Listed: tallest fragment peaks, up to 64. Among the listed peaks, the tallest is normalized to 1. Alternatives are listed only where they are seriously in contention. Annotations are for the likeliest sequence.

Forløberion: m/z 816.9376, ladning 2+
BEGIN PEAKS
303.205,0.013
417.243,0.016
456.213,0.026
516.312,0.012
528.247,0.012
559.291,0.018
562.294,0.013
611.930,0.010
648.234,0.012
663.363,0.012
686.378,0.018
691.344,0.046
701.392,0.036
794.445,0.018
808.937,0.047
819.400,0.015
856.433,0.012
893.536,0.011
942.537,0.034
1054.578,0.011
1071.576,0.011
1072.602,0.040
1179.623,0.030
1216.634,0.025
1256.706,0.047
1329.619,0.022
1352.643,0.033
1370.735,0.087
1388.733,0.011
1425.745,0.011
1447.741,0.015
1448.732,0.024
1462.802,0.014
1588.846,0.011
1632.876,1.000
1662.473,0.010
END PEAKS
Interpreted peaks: {"y3": 303.21, "y4": 417.24, "y5": 516.31, "y7": 701.39, "y9": 942.54, "y10": 1071.58, "y11": 1256.71, "y12": 1370.74, "b4": 562.29, "b5": 691.34, "b9++": 559.29, "b10": 1216.63, "prec": 1632.88}
Putative peptide: YVNK[Carbamidomethyl]EIQNAVNGVK
Match confidence: highly likely
Modifications: carbamidomethylation on K4
Elemental formula: C71H117N21O23
Precursor error: -1.5 ppm
Share of listed intensity explained: 76%
Bond coverage: 8 of 13
Protein's organism: Homo sapiens
Observed mass: 1631.861 Da
Stretches of unproven order: Y1-V2, I6-Q7, N8-A9, G12-K14

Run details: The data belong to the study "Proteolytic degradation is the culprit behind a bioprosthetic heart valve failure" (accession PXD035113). The sample was obtained from Homo sapiens. Proteins were cut into peptides with trypsin. The instrument used was maXis.